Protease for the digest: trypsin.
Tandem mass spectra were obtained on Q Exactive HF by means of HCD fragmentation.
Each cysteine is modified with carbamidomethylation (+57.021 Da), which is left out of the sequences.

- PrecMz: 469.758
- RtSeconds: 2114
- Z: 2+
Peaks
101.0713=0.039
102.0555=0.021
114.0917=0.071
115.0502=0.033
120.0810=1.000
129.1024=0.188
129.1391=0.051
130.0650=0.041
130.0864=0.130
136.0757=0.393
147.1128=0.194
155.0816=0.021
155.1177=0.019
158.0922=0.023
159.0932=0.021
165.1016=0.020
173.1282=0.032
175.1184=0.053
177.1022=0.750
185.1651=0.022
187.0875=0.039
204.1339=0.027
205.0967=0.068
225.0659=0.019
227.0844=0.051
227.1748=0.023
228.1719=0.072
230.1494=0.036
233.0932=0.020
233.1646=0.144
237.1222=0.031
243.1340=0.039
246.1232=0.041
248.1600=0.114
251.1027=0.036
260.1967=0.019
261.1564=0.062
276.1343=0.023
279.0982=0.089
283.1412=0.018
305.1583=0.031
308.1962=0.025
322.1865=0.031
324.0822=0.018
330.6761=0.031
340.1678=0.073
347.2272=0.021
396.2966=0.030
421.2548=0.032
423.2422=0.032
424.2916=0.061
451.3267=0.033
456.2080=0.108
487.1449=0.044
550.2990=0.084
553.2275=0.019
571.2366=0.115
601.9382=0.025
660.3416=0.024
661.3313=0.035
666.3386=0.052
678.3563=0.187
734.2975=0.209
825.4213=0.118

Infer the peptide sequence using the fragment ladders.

The uncharged mass of the precursor at m/z 469.758 (2+) is 937.501 Da.

Here is the y series, read from the C-terminus and starting from water plus a proton (19.018):
y1 175.1184: +156.1006 = R
y2 322.1865: +147.0681 = F
y3 421.2548: +99.0683 = V
y4 550.2990: +129.0442 = E
y5 678.3563: +128.0573 = Q
y6 825.4213: +147.0650 = F
Subtract the last y ion from the whole peptide (MH+): 113.09 = L/I

The peptide that matches is IFQEVFR, with a calculated mass of 937.502 Da. Telling L from I takes more than these masses.

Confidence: 0.99
Fragment assignments:
* 175.1184 = y1
* 322.1865 = y2
* 421.2548 = y3
* 550.2990 = y4
* 678.3563 = y5
* 825.4213 = y6
* 261.1564 = b2
* 158.0922 = y1-NH3
* 305.1583 = y2-NH3
* 660.3416 = y5-H2O
* 661.3313 = y5-NH3
* 330.6761 = y5-H2O++
* 233.1646 = a2
* 101.0713 = Imm-Q
* 102.0555 = Imm-E
* 120.0810 = Imm-F